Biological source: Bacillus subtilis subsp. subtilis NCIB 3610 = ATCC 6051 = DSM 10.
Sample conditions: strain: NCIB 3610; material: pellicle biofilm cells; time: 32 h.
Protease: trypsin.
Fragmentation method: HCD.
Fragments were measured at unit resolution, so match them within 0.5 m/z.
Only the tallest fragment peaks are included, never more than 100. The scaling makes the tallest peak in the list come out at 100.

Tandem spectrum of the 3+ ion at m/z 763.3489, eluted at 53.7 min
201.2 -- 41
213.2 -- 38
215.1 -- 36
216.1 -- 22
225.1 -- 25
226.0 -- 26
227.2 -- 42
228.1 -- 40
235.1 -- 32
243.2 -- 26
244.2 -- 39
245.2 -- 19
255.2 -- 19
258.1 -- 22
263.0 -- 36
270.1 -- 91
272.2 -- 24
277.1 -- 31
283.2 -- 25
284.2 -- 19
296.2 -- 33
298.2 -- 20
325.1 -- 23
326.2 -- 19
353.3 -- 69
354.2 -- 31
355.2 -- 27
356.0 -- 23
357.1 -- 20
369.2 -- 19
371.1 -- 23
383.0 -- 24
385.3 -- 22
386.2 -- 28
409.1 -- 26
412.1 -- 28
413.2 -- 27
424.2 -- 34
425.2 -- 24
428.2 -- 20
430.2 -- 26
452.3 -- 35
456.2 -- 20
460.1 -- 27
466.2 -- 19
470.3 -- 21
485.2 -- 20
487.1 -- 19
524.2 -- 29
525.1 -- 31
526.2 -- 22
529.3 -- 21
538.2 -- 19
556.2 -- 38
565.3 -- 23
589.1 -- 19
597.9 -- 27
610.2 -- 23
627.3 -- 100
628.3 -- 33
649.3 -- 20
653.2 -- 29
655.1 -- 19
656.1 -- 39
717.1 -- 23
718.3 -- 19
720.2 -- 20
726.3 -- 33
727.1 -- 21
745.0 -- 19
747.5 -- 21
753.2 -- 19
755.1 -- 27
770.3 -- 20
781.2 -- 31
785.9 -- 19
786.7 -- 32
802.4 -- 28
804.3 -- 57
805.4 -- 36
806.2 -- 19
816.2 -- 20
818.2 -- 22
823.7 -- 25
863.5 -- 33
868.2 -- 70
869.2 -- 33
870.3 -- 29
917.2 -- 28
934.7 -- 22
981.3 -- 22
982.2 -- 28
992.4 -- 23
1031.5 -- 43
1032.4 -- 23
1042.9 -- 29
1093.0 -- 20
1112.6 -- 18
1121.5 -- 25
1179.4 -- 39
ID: IIENADIFDFELSQEDM(ox)DK (confidence 99%)
Mods: oxidation on M17; Formula: C99H150N22O38S; Calculated mass: 2287.0202 Da; Error: +2.0 ppm; Bonds covered: 10 of 18; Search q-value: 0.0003; Protein match: Glyoxal reductase (yvgN, O32210); Protein positions: 239-257; Protein's organism: Bacillus subtilis; Residues whose order the peaks leave open: E3-N4, A5-D6, I7-F10, M17-K19
What each peak is:
227.2,b2
409.1,y3
470.3,b4
524.2,y4
556.2,y9^2+
653.2,y5
656.1,b6
781.2,y6
868.2,y7
869.2,y7 isotope
981.3,y8
1031.5,b9 or y17^2+